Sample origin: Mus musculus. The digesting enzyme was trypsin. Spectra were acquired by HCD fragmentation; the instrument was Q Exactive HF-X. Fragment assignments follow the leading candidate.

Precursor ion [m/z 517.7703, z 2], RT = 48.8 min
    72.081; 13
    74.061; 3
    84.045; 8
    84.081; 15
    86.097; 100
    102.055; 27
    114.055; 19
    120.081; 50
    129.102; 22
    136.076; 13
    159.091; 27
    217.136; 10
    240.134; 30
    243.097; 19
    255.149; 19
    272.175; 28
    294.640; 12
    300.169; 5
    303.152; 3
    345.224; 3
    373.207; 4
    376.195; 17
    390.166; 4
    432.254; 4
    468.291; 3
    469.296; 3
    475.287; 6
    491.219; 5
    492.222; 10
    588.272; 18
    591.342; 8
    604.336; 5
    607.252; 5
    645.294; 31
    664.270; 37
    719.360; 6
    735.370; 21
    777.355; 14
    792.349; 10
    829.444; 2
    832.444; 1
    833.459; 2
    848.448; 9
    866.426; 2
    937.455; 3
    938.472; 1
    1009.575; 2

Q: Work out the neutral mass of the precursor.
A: 1033.526 Da, i.e. (m/z − 1.00728) × 2.

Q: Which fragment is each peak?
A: 475.29 is y4 | 604.34 is y5 +E | 735.37 is y6 +M | 848.45 is y7 +L | 300.17 is b2 +WL | 129.10 is y1-H2O | 272.18 is a2 | 72.08 is V immonium | 74.06 is T immonium | 84.05 is E-H2O immonium | 84.08 is K-NH3 immonium | 86.10 is L/I immonium | 102.06 is E immonium | 159.09 is W immonium

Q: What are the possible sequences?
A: {"WLMETQVK": 0.98}

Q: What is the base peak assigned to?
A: The peak at m/z 86.097 is L/I immonium: the immonium ion of leucine or isoleucine.

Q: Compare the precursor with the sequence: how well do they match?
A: Compared with the calculated m/z (517.7706), the error amounts to -0.6 ppm.

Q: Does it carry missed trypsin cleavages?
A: Zero missed sites.